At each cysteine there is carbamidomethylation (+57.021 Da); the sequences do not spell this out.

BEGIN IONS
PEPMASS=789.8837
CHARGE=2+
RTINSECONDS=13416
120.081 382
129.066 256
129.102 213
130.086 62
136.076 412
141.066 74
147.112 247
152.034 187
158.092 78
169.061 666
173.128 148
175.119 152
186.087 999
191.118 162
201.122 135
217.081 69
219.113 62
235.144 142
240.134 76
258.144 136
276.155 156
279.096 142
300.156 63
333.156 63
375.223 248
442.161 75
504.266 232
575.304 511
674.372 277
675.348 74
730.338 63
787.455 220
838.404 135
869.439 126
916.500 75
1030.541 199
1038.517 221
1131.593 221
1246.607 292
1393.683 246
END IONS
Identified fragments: y1+ = 147.112; y2+ = 276.155; y3+ = 375.223; y4+ = 504.266; y5+ = 575.304; y6+ = 674.372; y7+ = 787.455; y8+ = 916.500; y9+ = 1030.541; y10+ = 1131.593; y11+ = 1246.607; y12+ = 1393.683; b2+ = 186.087; b3+ = 333.156; y1-H2O+ = 129.102; y1-NH3+ = 130.086; y2-H2O+ = 258.144; b2-NH3+ = 169.061; a2+ = 158.092; internal DT = 217.081; internal VAE = 300.156; imm. F = 120.081
Best match: GQFDTNELVAEVEK
ID confidence: secure, 99%
Could also be: none
Formula: C68H107N17O26 | Calculated monoisotopic mass: 1577.7573 Da | Precursor mass error: -2.8 ppm | Explained intensity: 68% | Backbone bonds with an ion: 12 of 13 | Order not fixed by the main ion series: G1-Q2

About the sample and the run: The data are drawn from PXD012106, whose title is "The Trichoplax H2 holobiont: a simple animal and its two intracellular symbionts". Organism(s): Trichoplax sp. H2. Digestion protease: trypsin. The measurements used Q Exactive as the mass spectrometer and HCD for fragmentation.